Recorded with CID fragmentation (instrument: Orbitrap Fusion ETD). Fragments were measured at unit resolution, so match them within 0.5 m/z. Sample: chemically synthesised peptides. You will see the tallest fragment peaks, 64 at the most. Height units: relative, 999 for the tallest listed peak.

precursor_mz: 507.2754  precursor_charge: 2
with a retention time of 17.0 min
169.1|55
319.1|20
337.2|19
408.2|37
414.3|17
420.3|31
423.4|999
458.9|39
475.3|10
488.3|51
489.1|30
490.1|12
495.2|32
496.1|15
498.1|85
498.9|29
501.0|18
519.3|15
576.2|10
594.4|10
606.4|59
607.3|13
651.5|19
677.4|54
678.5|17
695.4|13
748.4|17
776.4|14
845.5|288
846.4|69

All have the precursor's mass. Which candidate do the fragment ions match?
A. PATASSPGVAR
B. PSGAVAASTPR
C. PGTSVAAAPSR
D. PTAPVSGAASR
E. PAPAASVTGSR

E (PAPAASVTGSR).

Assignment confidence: firm, 99%
Assigned peaks:
420.3: y4
606.4: y6
845.5: y9
423.4: y9^2
458.9: y10^2
169.1: b2
337.2: b4
408.2: b5
495.2: b6
594.4: b7
695.4: b8
498.1: precursor-H2O^2
607.3: y6 isotope
846.4: y9 isotope